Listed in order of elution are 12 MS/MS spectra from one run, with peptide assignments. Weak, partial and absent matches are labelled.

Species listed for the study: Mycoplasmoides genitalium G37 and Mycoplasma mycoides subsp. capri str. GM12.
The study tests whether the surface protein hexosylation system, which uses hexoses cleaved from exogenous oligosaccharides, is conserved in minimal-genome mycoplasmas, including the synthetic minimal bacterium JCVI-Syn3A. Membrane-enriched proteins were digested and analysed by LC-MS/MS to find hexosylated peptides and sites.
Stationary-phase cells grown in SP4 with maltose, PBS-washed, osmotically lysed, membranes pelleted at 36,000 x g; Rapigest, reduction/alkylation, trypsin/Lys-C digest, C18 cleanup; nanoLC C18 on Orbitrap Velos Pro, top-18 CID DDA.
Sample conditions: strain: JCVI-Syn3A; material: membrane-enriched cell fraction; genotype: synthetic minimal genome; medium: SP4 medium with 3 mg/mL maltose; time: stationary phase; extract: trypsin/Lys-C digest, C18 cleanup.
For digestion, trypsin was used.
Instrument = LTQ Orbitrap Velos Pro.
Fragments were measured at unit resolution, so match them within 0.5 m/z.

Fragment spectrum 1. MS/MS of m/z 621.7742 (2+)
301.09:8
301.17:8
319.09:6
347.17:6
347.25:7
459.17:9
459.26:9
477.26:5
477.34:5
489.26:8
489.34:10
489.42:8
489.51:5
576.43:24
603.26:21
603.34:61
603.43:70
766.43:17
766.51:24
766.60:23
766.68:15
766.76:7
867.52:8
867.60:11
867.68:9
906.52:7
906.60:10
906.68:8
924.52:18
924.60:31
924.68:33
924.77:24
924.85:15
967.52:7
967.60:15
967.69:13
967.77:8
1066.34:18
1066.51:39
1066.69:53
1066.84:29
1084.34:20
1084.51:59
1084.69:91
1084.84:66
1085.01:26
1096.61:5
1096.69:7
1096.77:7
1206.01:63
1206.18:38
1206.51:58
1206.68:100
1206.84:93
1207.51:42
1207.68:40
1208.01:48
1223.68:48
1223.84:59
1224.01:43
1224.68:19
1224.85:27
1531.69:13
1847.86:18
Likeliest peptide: GTC(+57.02)GTYNNDIK (prob. 90%)
Chemical formula: C50H79N15O20S | Share of listed intensity explained: 17%
Explained peaks:
301.09,b3-H2O
319.09,b3
459.26,b5-H2O
477.34,b5
489.34,y4
603.43,y5
766.51,y6
867.60,y7
906.60,y8-H2O
924.68,y8
1084.69,y9
1096.69,b10

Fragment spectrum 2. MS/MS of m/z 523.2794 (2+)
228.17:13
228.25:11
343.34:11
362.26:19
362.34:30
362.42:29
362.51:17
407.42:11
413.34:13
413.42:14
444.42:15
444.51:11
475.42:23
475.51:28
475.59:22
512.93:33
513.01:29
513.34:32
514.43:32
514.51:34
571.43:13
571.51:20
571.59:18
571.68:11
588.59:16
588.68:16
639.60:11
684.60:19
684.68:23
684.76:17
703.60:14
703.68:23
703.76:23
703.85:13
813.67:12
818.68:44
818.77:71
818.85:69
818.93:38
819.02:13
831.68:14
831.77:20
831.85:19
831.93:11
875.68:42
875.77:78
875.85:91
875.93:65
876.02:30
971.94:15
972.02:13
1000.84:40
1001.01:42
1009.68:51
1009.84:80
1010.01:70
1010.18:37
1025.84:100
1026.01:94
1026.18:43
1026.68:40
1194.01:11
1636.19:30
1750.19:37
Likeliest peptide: NLDDLISKGA (prob. 70%)
Explained peaks:
228.17,b2
343.34,b3
362.34,y4
475.51,y5
514.51,prec-H2O²⁺
571.51,b5
588.68,y6
684.68,b6
703.68,y7
818.77,y8

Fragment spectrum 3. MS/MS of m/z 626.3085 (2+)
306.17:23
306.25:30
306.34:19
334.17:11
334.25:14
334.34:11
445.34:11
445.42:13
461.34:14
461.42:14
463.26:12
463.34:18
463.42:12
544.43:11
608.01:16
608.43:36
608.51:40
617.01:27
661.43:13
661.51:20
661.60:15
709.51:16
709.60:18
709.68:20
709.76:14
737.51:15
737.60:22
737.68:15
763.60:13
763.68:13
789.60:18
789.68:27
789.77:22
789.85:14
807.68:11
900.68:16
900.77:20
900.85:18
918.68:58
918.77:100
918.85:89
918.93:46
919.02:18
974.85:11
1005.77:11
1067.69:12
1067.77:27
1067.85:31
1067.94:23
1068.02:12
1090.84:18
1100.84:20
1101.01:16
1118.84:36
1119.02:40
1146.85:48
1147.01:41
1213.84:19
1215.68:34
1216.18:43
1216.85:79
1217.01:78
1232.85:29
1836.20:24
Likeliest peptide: (+57.02)-YIESEKPTLD (prob. 30%)
Explained peaks:
306.25,a2
334.25,b2
445.34,y4 or b3-H2O
463.34,b3
661.51,b5-H2O
789.68,y7
807.68,b6
900.77,y8-H2O
918.77,y8
1005.77,b8
1090.84,a9
1100.84,b9-H2O
1119.02,b9

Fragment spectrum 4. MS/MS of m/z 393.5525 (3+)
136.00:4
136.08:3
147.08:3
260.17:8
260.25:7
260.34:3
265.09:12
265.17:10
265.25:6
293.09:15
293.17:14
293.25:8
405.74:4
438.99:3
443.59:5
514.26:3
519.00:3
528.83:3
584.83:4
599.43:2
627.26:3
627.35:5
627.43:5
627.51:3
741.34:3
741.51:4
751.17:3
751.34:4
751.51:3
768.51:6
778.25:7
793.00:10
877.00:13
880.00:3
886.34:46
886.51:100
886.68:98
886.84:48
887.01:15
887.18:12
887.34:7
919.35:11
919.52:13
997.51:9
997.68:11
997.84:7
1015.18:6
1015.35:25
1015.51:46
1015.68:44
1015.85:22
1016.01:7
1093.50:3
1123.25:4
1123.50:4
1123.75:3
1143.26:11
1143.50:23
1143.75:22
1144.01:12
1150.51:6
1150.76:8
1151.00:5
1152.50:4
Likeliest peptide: none found

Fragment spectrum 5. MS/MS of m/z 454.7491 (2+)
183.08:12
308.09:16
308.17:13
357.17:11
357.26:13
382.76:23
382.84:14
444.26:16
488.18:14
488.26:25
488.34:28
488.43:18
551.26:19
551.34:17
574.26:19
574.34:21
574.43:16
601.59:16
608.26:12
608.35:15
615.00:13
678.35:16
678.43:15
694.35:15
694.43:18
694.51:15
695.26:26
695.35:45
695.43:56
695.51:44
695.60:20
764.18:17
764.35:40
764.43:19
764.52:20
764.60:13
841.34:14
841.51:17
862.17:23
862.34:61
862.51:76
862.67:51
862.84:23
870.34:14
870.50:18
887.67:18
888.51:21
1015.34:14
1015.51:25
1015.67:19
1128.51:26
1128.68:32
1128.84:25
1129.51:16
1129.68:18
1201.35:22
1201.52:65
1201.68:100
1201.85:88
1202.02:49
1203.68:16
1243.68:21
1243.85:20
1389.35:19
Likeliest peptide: SGYIMPLK (prob. 65%)
Explained peaks:
308.09,b3
357.26,y3
382.76,y6²⁺
488.34,y4
601.59,y5
764.35,y6

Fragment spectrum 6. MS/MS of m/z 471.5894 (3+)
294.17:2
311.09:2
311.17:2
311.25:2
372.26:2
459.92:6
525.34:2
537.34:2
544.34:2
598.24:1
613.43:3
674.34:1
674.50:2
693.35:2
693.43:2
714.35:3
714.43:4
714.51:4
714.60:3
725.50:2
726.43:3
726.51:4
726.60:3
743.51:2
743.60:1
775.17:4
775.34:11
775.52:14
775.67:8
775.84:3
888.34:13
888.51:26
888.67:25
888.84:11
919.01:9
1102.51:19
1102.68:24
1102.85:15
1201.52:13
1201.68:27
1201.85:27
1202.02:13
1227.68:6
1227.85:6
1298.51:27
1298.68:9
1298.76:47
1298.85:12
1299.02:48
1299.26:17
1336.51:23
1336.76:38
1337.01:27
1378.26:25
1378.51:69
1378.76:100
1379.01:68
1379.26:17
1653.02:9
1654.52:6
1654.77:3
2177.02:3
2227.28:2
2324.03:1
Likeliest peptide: NPVDVITHVYQK (prob. 80%)
Explained peaks:
311.17,b3
525.34,b5
537.34,y4
674.50,y5
775.52,y6
888.51,y7
1102.68,y9
1201.85,y10
1299.02,y11

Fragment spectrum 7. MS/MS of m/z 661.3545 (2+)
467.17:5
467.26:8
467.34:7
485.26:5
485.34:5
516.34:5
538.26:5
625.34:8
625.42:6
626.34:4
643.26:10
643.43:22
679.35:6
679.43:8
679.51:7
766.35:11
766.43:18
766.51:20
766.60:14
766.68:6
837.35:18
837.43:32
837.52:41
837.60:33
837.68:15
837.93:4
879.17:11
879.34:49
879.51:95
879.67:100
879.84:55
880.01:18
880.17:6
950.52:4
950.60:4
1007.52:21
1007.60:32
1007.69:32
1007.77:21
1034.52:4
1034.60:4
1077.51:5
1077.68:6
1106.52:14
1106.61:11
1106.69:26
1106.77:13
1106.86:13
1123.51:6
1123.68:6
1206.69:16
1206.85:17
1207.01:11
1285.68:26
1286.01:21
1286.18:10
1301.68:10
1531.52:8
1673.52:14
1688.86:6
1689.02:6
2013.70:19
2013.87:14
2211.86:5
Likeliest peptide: NTVGIASYEVLR (prob. 90%)
Chemical formula: C58H96N16O19 | Share of listed intensity explained: 18%
Explained peaks:
467.26,b5-H2O
485.34,b5
516.34,y4
538.26,b6-H2O
625.34,b7-H2O
643.43,b7
679.43,y5
766.51,y6
837.52,y7
950.60,y8
1007.60,y9
1034.60,b10
1106.69,y10

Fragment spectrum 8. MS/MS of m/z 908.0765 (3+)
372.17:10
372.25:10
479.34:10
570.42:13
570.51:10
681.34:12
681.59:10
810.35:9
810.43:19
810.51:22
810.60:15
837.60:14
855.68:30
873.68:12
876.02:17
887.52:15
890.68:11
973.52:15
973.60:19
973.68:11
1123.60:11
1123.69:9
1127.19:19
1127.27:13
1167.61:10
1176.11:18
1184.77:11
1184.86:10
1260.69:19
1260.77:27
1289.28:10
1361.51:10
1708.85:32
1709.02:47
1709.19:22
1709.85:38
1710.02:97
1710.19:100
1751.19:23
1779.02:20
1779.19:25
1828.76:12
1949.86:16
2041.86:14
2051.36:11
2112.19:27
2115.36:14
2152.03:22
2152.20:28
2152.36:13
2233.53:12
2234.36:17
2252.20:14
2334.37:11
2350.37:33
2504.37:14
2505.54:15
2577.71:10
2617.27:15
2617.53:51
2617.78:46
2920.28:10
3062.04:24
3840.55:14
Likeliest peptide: (+57.02)-TGGVVVTTTGDGGSSEGETYEAMNFAK (prob. 40%)
Explained peaks:
372.25,b4
479.34,y4
570.42,b6
681.34,y6
810.51,y7
873.68,b9
973.60,y8
1176.11,y23²⁺
1260.77,y11
2041.86,b21
2252.20,y22

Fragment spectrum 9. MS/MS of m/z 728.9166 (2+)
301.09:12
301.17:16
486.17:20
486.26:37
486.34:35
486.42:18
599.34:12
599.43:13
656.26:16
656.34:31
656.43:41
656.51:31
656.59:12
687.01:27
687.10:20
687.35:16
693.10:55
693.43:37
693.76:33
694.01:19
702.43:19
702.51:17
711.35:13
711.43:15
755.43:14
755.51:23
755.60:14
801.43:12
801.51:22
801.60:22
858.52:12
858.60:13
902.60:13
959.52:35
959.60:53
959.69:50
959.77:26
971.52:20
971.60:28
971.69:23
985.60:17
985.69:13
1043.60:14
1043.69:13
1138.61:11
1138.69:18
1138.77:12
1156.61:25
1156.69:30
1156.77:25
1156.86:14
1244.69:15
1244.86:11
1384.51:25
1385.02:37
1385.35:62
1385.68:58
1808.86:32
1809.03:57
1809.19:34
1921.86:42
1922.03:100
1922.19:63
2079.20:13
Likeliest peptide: VLADVGFVGLPNAGK (prob. 85%)
Chemical formula: C67H109N17O19 | Share of listed intensity explained: 18%
Explained peaks:
486.26,y5
599.43,y6
656.43,y7
702.43,b7
755.51,y8
801.51,b8
858.60,b9
902.60,y9
959.60,y10
971.60,b10
1156.69,y12-NH3
1244.69,y13

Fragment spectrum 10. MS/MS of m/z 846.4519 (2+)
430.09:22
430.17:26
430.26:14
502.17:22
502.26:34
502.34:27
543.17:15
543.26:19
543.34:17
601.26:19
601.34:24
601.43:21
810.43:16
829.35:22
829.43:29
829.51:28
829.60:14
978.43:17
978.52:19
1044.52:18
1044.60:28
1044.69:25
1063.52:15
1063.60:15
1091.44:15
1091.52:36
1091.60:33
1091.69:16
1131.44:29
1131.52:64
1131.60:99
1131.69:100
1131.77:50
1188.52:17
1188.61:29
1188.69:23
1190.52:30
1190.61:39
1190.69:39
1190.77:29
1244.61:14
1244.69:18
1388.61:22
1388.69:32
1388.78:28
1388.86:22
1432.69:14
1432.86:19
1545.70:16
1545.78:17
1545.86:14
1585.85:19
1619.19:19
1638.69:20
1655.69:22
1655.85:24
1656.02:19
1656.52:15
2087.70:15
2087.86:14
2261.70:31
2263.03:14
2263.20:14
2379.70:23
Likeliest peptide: (+57.02)-VFGSISSQDIVNQLK (prob. 75%)
Explained peaks:
430.17,b4-H2O
502.26,y4
543.26,b5-H2O
601.34,y5
829.43,y7
978.52,b9
1044.60,y9
1063.52,a10
1091.52,b10
1131.69,y10
1190.69,b11
1244.69,y11
1388.69,y13
1432.86,b13
1545.78,b14

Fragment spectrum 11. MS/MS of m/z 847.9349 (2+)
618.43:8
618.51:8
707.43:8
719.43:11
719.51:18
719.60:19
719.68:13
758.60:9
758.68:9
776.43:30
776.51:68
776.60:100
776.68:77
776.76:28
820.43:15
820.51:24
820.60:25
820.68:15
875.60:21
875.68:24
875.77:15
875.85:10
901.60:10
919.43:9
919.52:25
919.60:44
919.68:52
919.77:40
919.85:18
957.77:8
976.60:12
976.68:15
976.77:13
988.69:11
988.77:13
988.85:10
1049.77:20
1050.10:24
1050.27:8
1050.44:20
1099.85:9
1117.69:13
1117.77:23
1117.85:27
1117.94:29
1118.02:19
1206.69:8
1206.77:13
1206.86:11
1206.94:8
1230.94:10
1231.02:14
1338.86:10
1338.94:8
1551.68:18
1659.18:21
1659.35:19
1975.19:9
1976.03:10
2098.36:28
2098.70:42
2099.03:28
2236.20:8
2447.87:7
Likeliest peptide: N(+0.98)GQ(+0.98)YIELVGTFNPLK (prob. 85%)
Chemical formula: C78H119N17O25 | Share of listed intensity explained: 29%
Explained peaks:
618.51,y5
707.43,b6
719.60,y6
758.60,y7-H2O
776.60,y7
820.60,b7
875.68,y8
901.60,b8-H2O
919.68,b8
976.68,b9
988.77,y9
1049.77,a10
1099.85,y10-H2O
1117.94,y10
1206.77,b11-H2O
1231.02,y11
1338.86,b12

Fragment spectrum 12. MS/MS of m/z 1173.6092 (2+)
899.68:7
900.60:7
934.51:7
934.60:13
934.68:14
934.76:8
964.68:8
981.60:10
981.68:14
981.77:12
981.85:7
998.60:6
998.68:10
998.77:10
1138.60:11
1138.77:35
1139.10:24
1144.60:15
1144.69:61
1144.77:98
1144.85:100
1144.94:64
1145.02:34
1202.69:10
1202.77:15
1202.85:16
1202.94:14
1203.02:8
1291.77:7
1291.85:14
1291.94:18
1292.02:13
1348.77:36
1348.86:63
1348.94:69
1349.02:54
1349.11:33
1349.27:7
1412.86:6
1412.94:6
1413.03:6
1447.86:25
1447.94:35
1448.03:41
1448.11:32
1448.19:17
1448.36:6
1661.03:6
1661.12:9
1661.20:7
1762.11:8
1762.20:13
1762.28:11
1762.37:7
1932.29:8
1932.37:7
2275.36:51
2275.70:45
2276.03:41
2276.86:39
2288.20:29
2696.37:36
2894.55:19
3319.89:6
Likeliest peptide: NSNVGITNVVGFPLGAC(+57.02)LTE(+57.02)VK (prob. 35%)
Explained peaks:
899.68,b9
934.68,y8
981.68,b10-NH3
998.77,b10
1144.85,y10
1202.85,b12
1291.94,y11
1348.94,y12
1412.94,b14
1448.03,y13
1661.12,y15
1762.20,y16
1932.29,y18